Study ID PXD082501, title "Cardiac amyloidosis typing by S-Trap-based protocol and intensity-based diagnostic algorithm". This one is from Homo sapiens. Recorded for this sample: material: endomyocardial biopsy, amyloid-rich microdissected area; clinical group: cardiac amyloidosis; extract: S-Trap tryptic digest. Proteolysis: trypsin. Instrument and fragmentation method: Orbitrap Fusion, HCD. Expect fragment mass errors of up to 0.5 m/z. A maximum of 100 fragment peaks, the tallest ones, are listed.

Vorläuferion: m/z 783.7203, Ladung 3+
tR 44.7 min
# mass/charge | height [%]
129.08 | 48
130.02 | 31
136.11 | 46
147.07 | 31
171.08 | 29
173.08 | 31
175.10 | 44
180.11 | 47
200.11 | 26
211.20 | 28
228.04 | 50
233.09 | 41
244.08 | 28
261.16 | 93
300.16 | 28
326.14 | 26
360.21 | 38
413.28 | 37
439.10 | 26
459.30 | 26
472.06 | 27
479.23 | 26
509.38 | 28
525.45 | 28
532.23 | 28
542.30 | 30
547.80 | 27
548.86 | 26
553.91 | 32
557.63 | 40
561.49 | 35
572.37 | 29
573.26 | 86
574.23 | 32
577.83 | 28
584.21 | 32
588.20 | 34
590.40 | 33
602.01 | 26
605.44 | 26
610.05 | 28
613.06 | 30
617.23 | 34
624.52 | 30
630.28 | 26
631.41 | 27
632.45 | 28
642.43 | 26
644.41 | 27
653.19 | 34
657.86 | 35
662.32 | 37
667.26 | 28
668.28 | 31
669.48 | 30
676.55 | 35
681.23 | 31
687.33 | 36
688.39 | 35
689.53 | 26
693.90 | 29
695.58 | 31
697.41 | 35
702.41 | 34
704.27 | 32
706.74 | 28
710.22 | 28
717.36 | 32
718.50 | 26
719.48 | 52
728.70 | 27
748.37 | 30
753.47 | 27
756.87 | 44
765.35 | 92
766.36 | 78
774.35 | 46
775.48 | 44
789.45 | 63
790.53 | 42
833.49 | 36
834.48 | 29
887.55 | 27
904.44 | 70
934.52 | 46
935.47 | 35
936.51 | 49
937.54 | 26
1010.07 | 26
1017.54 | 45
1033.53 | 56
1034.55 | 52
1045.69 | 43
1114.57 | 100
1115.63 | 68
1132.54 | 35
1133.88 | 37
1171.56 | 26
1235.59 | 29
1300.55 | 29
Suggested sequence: IM(ox)AQNK(me)YGIGEPLDSEPETAR
P(correct): 0.80
Observed mass: 2348.139 Da
Explained peaks:
136.11 immonium Y
175.10 y1+
233.09 a2+
261.16 b2+
459.30 y4-NH3+
509.38 y9++
525.45 b9++
553.91 b10++
573.26 y5+
702.41 y6+
789.45 y7+
790.53 y7+ 13C
904.44 y8+
936.51 b8+
1017.54 y9+
1114.57 y10+
1115.63 y10+ 13C
1235.59 b11+
1300.55 y12+